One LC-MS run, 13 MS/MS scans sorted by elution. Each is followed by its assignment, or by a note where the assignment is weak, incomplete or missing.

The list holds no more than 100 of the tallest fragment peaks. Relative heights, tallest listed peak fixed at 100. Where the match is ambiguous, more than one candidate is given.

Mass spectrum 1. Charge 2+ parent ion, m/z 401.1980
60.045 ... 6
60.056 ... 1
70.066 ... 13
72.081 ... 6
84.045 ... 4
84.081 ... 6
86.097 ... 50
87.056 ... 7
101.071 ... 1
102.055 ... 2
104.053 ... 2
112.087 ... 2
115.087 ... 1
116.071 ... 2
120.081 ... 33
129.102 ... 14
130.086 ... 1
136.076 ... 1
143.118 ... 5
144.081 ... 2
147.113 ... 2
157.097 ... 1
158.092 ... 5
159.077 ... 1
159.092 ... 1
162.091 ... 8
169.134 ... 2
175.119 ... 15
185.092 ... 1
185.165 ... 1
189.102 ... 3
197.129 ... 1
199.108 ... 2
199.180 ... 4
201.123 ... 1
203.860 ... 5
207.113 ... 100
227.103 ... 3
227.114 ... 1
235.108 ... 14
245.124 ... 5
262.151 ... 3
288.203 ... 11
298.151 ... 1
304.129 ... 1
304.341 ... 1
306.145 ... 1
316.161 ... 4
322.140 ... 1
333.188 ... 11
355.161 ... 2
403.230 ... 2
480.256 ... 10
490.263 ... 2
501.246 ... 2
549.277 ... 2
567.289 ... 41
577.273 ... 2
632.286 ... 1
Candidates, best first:
  SFSFASR, probability 99%
Mass error: -0.3 ppm | Observed mass: 800.381 Da | Residues whose order the peaks leave open: S1-F2
Fragment annotation: 60.045 (a(1)) | 112.087 (imm. R-NH3) | 120.081 (imm. F) | 158.092 (y(1)-NH3) | 159.077 (internal-AS) | 175.119 (y(1)) | 207.113 (a(2)) | 235.108 (b(2)) | 245.124 (y(2)-NH3) | 262.151 (y(2)) | 304.129 (b(3)-H2O) | 306.145 (internal-SFA) | 316.161 (y(3)-NH3) | 322.140 (b(3)) | 333.188 (y(3)) | 480.256 (y(4)) | 549.277 (y(5)-H2O) | 567.289 (y(5))

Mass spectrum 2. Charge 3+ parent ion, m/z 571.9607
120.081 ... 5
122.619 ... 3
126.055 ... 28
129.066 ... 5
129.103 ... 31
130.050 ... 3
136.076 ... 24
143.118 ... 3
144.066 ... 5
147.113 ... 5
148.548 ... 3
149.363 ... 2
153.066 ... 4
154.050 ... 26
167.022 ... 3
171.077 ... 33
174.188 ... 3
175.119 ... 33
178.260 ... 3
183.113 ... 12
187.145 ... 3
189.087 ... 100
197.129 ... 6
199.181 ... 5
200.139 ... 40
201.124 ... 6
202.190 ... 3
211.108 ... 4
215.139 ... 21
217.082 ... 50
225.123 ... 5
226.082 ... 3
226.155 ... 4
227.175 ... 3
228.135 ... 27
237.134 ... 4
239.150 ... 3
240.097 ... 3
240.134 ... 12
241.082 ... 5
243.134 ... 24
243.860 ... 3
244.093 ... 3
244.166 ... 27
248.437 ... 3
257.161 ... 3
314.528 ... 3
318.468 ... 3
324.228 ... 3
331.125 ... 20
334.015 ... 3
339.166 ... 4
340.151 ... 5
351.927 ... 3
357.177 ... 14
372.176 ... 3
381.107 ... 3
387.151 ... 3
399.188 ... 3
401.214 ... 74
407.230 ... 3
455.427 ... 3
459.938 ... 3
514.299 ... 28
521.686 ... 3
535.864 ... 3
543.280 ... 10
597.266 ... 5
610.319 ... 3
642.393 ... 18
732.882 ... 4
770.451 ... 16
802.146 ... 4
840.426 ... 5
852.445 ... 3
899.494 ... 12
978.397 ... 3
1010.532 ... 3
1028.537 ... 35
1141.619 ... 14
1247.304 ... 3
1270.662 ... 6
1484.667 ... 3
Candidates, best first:
  SENLEIEEQKLPER, probability 99%
Mass error: +1.3 ppm | Observed mass: 1712.860 Da | Residues whose order the peaks leave open: S1-E2, P12-E13
Fragment annotation: 175.119 (y(1)) | 189.087 (a(2)) | 200.139 (internal-NL-CO) | 215.139 (internal-LE-CO) | 217.082 (b(2)) | 225.123 (internal-LE-H2O) | 226.082 (internal-EN-H2O) | 228.135 (internal-NL) | 243.134 (internal-LE) | 244.093 (internal-EN) | 257.161 (internal-QK) | 331.125 (b(3)) | 339.166 (internal-ENL-H2O) | 357.177 (internal-ENL) | 372.176 (internal-EIE) | 387.151 (internal-EEQ) | 401.214 (y(3)) | 514.299 (y(4)) | 642.393 (y(5)) | 770.451 (y(6)) | 899.494 (y(7)) | 1010.532 (y(8)-H2O) | 1028.537 (y(8)) | 1141.619 (y(9)) | 1270.662 (y(10))

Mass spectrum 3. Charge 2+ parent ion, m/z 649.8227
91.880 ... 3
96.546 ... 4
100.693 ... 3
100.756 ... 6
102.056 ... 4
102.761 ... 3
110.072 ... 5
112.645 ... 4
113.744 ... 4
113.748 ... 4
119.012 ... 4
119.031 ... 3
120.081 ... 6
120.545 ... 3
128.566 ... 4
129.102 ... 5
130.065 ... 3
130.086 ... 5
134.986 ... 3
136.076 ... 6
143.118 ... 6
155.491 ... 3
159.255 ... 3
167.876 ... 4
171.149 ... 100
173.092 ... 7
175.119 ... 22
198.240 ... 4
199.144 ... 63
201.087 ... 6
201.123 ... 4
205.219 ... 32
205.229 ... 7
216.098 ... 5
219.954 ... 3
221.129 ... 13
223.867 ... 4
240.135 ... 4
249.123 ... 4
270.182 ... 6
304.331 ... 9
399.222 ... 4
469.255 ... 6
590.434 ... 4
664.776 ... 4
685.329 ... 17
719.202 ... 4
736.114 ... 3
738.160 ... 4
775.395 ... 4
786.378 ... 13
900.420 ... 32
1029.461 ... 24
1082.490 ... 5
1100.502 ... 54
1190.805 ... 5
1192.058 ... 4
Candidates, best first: no reliable match
Observed mass: 1297.631 Da

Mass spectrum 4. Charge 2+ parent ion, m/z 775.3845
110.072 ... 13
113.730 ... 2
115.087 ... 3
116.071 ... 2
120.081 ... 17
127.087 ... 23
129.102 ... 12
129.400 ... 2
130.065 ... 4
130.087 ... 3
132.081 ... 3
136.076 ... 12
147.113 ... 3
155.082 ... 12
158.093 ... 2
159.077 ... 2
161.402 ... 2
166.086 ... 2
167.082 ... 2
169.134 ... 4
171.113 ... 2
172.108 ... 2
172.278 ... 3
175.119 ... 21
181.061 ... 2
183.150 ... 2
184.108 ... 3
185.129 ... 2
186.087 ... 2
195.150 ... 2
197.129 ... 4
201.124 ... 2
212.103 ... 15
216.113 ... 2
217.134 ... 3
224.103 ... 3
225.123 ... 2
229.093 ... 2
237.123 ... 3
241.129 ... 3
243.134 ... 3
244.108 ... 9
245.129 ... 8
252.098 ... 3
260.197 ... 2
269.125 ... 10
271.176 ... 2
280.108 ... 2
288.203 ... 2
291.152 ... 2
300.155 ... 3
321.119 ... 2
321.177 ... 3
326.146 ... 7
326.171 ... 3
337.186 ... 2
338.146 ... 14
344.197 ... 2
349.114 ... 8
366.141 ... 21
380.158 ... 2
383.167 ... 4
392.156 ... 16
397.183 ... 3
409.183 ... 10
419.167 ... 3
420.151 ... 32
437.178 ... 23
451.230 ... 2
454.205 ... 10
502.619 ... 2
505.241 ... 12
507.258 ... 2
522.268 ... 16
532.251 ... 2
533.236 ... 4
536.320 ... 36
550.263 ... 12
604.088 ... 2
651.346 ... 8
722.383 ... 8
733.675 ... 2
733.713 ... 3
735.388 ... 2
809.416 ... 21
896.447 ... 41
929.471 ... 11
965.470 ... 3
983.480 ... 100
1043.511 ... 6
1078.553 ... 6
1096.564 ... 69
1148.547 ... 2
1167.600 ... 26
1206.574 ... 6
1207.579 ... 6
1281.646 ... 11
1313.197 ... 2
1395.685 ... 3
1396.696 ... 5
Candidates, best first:
  GPNNALSSSADTFLR, probability 75%
Observed mass: 1548.754 Da
Fragment annotation: 120.081 (imm. F) | 127.087 (a(2)) | 155.082 (b(2)) | 158.093 (y(1)-NH3) | 159.077 (internal-SA) | 175.119 (y(1)) | 184.108 (internal-PN-CO) | 185.129 (internal-AL) | 186.087 (internal-NA) | 201.124 (internal-LS) | 212.103 (internal-PN) | 229.093 (internal-NN) | 241.129 (a(3)) | 252.098 (b(3)-NH3) | 269.125 (b(3)) | 271.176 (y(2)-NH3) | 288.203 (y(2)) | 326.146 (internal-PNN) | 366.141 (b(4)-NH3) | 383.167 (b(4)) | 397.183 (internal-PNNA) | 437.178 (b(5)-NH3) | 454.205 (b(5)) | 536.320 (y(4)) | 550.263 (b(6)-NH3) | 651.346 (y(5)) | 722.383 (y(6)) | 809.416 (y(7)) | 896.447 (y(8)) | 965.470 (y(9)-H2O) | 983.480 (y(9)) | 1078.553 (y(10)-H2O) | 1096.564 (y(10)) | 1167.600 (y(11)) | 1281.646 (y(12)) | 1395.685 (y(13))

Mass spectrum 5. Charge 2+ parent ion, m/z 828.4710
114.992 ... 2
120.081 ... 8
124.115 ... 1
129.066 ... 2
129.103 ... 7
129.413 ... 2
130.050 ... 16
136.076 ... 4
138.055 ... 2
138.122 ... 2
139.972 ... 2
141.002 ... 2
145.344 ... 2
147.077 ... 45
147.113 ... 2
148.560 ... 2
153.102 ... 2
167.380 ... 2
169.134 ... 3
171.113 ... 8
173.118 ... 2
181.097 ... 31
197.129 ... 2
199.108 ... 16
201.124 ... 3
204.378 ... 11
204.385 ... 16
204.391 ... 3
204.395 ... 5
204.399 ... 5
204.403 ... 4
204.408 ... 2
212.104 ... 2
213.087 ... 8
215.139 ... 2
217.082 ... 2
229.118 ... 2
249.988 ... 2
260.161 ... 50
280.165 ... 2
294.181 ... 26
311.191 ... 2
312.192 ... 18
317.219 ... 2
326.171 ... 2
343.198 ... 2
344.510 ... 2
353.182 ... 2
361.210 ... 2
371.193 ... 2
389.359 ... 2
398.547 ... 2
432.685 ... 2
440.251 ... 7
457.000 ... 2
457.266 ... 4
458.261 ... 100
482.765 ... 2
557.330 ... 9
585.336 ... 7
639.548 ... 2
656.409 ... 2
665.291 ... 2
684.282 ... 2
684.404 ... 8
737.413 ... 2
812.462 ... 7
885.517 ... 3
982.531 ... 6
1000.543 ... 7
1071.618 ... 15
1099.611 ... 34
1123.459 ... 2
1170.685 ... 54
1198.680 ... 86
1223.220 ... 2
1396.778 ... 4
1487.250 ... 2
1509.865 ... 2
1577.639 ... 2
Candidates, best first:
  RSEIVVQTSVVPTLQ, probability 99%
Mass error: +1.2 ppm | Observed mass: 1654.927 Da | Residues whose order the peaks leave open: R1-V5, T8-S9
Fragment annotation: 129.066 (y(1)-H2O) | 130.050 (y(1)-NH3) | 147.077 (y(1)) | 169.134 (internal-VP-CO) | 171.113 (internal-PT-CO) | 181.097 (internal-PT-H2O) | 197.129 (internal-VP) | 199.108 (internal-PT) | 215.139 (internal-TL) | 217.082 (internal-SE) | 260.161 (y(2)) | 294.181 (internal-PTL-H2O) | 312.192 (internal-PTL) | 343.198 (y(3)-H2O) | 361.210 (y(3)) | 440.251 (y(4)-H2O) | 458.261 (y(4)) | 557.330 (y(5)) | 585.336 (b(5)) | 656.409 (a(6)) | 684.404 (b(6)) | 812.462 (b(7)) | 982.531 (b(9)-H2O) | 1000.543 (b(9)) | 1071.618 (a(10)) | 1099.611 (b(10)) | 1170.685 (a(11)) | 1198.680 (b(11)) | 1396.778 (b(13)) | 1509.865 (b(14))

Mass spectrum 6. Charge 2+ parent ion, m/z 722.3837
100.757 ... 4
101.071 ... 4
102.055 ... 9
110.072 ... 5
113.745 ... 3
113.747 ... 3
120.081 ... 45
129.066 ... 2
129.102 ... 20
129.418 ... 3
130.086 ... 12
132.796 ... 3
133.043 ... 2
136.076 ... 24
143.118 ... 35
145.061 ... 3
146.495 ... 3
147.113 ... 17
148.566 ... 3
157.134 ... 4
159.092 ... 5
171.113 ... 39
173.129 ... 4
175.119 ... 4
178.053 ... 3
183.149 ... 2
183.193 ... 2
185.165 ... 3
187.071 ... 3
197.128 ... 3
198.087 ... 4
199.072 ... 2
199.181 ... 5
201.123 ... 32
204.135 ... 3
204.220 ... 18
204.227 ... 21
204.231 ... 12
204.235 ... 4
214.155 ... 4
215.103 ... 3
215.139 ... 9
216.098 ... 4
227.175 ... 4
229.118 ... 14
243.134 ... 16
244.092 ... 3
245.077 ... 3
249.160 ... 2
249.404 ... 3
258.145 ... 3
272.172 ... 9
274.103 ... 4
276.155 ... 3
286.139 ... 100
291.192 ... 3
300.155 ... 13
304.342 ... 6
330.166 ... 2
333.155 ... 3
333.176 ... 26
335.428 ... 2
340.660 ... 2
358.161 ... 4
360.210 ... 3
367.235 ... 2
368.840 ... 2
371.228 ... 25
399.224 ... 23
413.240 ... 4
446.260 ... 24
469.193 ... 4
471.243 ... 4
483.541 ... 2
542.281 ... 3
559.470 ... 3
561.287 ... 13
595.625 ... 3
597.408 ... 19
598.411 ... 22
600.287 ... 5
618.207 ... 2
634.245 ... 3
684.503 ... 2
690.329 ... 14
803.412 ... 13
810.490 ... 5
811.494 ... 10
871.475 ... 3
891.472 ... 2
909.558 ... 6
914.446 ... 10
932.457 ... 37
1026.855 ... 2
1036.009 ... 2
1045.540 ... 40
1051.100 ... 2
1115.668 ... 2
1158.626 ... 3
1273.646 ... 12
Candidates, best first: unidentified
Observed mass: 1442.753 Da

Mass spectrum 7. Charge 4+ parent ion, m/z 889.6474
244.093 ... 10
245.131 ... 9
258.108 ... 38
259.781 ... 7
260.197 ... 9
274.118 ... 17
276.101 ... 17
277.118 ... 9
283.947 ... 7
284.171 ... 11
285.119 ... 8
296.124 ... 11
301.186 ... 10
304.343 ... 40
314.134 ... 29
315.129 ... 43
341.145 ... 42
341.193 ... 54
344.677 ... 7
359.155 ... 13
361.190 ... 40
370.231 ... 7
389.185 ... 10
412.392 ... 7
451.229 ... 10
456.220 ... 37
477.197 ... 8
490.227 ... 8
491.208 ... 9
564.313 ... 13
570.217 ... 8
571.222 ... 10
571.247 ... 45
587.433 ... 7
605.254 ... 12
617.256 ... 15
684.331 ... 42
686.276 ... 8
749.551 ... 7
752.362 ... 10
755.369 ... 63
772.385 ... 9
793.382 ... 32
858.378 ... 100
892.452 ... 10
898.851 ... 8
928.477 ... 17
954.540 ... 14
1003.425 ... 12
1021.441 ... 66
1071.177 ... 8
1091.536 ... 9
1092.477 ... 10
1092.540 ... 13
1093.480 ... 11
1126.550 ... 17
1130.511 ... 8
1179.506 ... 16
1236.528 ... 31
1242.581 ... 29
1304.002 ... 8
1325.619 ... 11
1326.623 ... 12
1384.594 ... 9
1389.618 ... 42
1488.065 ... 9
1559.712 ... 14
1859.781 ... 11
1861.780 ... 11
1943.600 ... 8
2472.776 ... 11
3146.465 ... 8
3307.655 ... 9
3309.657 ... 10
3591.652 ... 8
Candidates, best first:
  STSTNNPDQFELSFKPSEYFGSAYCAIDDGHK, probability 90%
Mass error: +0.9 ppm | Observed mass: 3554.560 Da | Residues whose order the peaks leave open: S1-N5, P7-K15, P16-F20, S22-A23, H31-K32
Fragment annotation: 244.093 (internal-DQ) | 258.108 (b(3)-H2O) | 277.118 (internal-FE) | 284.171 (y(2)) | 296.124 (internal-PSE-H2O) | 314.134 (internal-PSE) | 341.145 (internal-PDQ) | 341.193 (y(3)) | 359.155 (b(4)-H2O) | 456.220 (y(4)) | 477.197 (internal-PSEY) | 491.208 (b(5)) | 571.247 (y(5)) | 605.254 (b(6)) | 617.256 (internal-PDQFE) | 684.331 (y(6)) | 755.369 (y(7)) | 858.378 (y(8)) | 1003.425 (y(9)-H2O) | 1021.441 (y(9)) | 1179.506 (y(11)) | 1236.528 (y(12)) | 1859.781 (y(17))

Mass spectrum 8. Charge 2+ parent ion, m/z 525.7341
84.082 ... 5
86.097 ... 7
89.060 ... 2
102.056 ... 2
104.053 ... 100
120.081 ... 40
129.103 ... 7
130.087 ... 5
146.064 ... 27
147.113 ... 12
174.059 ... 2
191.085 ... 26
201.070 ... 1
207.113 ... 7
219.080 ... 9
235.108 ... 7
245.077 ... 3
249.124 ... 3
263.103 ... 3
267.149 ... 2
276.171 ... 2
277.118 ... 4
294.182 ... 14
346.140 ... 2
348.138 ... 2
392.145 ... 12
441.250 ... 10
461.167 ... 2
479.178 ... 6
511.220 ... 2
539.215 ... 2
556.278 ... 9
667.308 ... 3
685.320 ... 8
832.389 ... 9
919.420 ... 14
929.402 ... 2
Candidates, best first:
  MSFEDFFK, probability 99%
Mass error: +0.8 ppm | Observed mass: 1049.454 Da | Residues whose order the peaks leave open: none
Fragment annotation: 84.082 (imm. K-NH3) | 102.056 (imm. E) | 104.053 (imm. M) | 120.081 (imm. F) | 129.103 (y(1)-H2O) | 130.087 (y(1)-NH3) | 147.113 (y(1)) | 191.085 (a(2)) | 201.070 (b(2)-H2O) | 207.113 (internal-SF-CO) | 219.080 (b(2)) | 235.108 (internal-SF) | 245.077 (internal-ED) | 249.124 (internal-FE-CO) | 263.103 (internal-DF) | 276.171 (y(2)-H2O) | 277.118 (internal-FE) | 294.182 (y(2)) | 348.138 (b(3)-H2O) | 392.145 (internal-FED) | 441.250 (y(3)) | 479.178 (internal-SFED) | 539.215 (internal-FEDF) | 556.278 (y(4)) | 667.308 (y(5)-H2O) | 685.320 (y(5)) | 832.389 (y(6)) | 919.420 (y(7))

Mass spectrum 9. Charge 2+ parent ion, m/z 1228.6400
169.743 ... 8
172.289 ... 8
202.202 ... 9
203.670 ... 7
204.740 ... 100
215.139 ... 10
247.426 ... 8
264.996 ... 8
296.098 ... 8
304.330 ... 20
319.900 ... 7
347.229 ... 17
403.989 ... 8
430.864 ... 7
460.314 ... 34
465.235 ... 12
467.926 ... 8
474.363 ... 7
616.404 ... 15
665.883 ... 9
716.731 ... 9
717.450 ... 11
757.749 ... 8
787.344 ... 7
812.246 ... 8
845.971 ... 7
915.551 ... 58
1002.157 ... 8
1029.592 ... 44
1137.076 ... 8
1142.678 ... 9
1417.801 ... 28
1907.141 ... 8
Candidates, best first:
  YSITSGDSGGIFQINPTTGVLSLK at M+1, probability 90%
Observed mass: 2455.265 Da (M+1 peak) | Residues whose order the peaks leave open: Y1-T4, S5-I11, F12-Q13, P16-T17, G19-V20, S22-K24
Fragment annotation: 215.139 (internal-IT) | 347.229 (y(3)) | 460.314 (y(4)) | 465.235 (b(4)) | 616.404 (y(6)) | 717.450 (y(7)) | 915.551 (y(9)) | 1029.592 (y(10)) | 1142.678 (y(11)) | 1417.801 (y(13))

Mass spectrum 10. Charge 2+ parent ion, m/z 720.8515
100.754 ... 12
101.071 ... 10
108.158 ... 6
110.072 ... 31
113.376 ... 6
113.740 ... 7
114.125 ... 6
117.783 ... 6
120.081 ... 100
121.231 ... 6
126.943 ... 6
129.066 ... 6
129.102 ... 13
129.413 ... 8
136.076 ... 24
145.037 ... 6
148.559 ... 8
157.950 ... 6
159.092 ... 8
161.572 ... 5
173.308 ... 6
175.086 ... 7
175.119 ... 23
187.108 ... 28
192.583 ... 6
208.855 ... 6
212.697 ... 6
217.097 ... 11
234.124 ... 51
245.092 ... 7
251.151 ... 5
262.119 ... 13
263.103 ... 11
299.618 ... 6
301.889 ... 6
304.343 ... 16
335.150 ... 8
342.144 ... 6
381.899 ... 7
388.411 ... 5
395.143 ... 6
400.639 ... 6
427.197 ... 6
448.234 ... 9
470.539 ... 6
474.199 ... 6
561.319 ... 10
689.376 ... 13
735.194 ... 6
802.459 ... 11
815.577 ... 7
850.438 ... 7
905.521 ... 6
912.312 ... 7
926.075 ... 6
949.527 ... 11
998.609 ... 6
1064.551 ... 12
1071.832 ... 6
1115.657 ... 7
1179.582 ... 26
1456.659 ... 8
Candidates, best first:
  NFDDFLQIIC[Carbamidomethyl]R, probability 99%
Mass error: +1.2 ppm | Observed mass: 1439.688 Da | Residues whose order the peaks leave open: N1-F2
Fragment annotation: 101.071 (imm. Q) | 120.081 (imm. F) | 175.119 (y(1)) | 234.124 (a(2)) | 245.092 (b(2)-NH3) | 262.119 (b(2)) | 263.103 (internal-FD) | 335.150 (y(2)) | 448.234 (y(3)) | 561.319 (y(4)) | 689.376 (y(5)) | 802.459 (y(6)) | 949.527 (y(7)) | 1064.551 (y(8)) | 1179.582 (y(9))

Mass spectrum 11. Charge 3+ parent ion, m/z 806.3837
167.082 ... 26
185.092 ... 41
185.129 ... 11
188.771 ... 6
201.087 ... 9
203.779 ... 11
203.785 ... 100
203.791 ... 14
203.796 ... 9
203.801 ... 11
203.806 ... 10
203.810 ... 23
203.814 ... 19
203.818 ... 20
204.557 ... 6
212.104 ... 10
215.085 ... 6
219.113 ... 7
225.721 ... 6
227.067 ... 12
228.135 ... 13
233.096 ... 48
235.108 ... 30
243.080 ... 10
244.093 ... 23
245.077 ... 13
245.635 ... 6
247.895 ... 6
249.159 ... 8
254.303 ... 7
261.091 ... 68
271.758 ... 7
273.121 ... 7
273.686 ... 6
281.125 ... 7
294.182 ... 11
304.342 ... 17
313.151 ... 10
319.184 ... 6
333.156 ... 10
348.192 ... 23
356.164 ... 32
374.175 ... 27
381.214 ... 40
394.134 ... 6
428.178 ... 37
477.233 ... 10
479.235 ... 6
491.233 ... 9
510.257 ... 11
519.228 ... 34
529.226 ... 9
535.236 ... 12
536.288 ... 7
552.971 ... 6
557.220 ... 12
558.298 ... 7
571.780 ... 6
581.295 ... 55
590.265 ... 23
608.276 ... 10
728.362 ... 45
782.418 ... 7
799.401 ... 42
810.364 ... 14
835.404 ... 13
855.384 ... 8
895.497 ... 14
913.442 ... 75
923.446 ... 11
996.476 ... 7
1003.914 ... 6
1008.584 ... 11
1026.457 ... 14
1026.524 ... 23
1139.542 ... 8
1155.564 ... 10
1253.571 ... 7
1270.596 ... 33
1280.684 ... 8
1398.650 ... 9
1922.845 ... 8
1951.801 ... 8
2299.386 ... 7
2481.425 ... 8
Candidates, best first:
  EMLYALNPSQDEINAFAQ[Deamidated]SFK, probability 99%
Mass error: +1.5 ppm | Observed mass: 2416.129 Da | Residues whose order the peaks leave open: E1-M2, Y4-A5, L6-N7, P8-S9, F20-K21
Fragment annotation: 167.082 (internal-PS-H2O) | 185.092 (internal-PS) | 185.129 (internal-AL) | 201.087 (internal-AQ[Deamidated]) | 212.104 (internal-NP) | 219.113 (internal-AF) | 227.067 (internal-DE-H2O) | 228.135 (internal-LN) | 233.096 (a(2)) | 235.108 (internal-YA) | 243.080 (b(2)-H2O) | 244.093 (internal-QD) | 245.077 (internal-DE) | 261.091 (b(2)) | 294.182 (y(2)) | 313.151 (internal-PSQ) | 333.156 (internal-NAF) | 348.192 (internal-LYA) | 356.164 (b(3)-H2O) | 374.175 (b(3)) | 381.214 (y(3)) | 428.178 (internal-PSQD) | 479.235 (internal-MLYA) | 510.257 (y(4)) | 519.228 (b(4)-H2O) | 557.220 (internal-PSQDE) | 581.295 (y(5)) | 590.265 (b(5)-H2O) | 608.276 (b(5)) | 728.362 (y(6)) | 799.401 (y(7)) | 835.404 (b(7)) | 913.442 (y(8)) | 1026.524 (y(9)) | 1155.564 (y(10)) | 1253.571 (y(11)-NH3) | 1270.596 (y(11)) | 1398.650 (y(12))

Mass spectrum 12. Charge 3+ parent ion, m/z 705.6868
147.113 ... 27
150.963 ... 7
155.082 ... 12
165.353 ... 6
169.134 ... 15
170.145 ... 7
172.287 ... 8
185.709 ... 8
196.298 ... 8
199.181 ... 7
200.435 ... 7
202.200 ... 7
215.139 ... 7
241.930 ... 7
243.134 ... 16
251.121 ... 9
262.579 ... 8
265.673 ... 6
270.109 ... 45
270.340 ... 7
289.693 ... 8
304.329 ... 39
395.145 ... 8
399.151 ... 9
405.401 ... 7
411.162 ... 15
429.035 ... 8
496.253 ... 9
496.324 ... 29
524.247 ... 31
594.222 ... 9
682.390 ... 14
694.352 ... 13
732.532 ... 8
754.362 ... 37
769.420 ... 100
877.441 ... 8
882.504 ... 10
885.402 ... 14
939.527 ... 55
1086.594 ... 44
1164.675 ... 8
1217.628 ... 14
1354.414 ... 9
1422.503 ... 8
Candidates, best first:
  SGPGDELLEMFGISAN[Deamidated]HIVK, probability 90%
Mass error: +1.5 ppm | Observed mass: 2114.039 Da | Residues whose order the peaks leave open: S1-E9, A15-N16, H17-V19
Fragment annotation: 147.113 (y(1)) | 270.109 (internal-PGD) | 399.151 (internal-PGDE) | 411.162 (internal-SAN[Deamidated]H) | 496.324 (y(4)) | 682.390 (y(6)) | 769.420 (y(7)) | 882.504 (y(8)) | 939.527 (y(9)) | 1086.594 (y(10)) | 1217.628 (y(11))

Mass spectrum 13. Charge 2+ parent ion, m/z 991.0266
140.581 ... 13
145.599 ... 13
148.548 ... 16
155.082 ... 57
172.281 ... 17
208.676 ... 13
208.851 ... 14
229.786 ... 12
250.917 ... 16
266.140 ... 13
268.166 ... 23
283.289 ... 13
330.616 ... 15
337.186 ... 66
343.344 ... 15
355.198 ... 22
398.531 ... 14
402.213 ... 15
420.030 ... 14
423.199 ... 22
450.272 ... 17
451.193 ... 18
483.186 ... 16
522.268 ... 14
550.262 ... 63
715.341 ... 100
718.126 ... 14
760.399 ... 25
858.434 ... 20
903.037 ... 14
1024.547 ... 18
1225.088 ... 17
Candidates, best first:
  PGISIFQDVPLVPTDHVF, probability 90%
Mass error: +1.5 ppm | Observed mass: 1980.039 Da | Residues whose order the peaks leave open: P1-G2, I5-D8, P10-V12, P13-D15, H16-F18
Fragment annotation: 155.082 (b(2)) | 268.166 (b(3)) | 337.186 (b(4)-H2O) | 355.198 (b(4)) | 402.213 (y(3)) | 450.272 (b(5)-H2O) | 451.193 (internal-PTDH) | 550.262 (internal-PTDHV) | 715.341 (y(6)) | 858.434 (b(8)) | 1024.547 (y(9))

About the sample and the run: The protease used was trypsin. Data acquired on Q Exactive.